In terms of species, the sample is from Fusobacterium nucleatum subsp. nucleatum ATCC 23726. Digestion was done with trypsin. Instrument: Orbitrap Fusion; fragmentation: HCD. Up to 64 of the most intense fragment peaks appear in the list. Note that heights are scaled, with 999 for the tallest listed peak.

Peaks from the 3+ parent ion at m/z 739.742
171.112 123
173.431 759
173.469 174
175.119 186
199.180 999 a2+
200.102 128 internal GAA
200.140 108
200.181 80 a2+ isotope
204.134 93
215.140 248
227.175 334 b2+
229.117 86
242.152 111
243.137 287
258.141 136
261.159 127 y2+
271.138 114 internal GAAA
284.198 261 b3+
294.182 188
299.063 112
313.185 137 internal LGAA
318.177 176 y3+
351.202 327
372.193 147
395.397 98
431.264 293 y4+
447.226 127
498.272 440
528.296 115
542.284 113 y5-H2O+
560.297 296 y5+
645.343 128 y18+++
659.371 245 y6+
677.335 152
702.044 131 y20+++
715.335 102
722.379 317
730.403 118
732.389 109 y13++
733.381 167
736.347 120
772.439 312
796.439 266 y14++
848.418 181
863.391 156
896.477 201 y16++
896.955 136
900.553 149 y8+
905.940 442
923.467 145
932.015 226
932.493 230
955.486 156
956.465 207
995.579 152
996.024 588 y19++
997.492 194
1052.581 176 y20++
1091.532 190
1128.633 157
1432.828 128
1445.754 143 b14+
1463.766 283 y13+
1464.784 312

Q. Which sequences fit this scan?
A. ILGAAAEKGYDLDKLVELGNK
Probability correct: 99%